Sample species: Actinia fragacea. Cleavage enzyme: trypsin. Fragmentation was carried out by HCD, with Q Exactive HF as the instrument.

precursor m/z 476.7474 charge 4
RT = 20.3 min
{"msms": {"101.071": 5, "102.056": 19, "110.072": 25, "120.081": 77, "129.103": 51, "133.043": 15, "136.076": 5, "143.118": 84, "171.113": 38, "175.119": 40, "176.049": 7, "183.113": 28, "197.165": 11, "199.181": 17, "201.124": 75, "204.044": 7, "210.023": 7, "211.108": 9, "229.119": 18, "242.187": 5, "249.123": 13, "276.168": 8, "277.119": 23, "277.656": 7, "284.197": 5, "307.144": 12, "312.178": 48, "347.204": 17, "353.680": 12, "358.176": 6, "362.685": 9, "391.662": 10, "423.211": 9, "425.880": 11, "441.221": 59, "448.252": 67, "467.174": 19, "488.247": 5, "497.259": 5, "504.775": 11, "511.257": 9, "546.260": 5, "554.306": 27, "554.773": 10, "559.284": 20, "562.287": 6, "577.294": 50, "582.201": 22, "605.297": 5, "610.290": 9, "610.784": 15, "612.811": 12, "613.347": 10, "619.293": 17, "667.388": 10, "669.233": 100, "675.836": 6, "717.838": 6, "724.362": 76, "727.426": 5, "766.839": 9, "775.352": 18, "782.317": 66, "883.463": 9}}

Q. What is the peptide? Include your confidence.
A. KLIDDGNHQSELIEHR - firm

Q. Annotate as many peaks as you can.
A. y1 at 175.119, y2 at 312.178, y3 at 441.221, y4 at 554.306, y4²⁺ at 277.656, y5 at 667.388, y7 at 883.463, y12²⁺ at 717.838, y13²⁺ at 775.352, b2 at 242.187, b9²⁺ at 511.257, b10²⁺ at 554.773, b11²⁺ at 619.293, b12²⁺ at 675.836, b15³⁺ at 577.294, y3-H2O at 423.211, y8-H2O²⁺ at 497.259, y13-NH3²⁺ at 766.839, b10-NH3²⁺ at 546.260, b11-H2O²⁺ at 610.290, b11-NH3²⁺ at 610.784, imm Q at 101.071, imm E at 102.056, imm H at 110.072

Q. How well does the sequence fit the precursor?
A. The calculated m/z comes out at 476.7460, for an error of +3.0 ppm.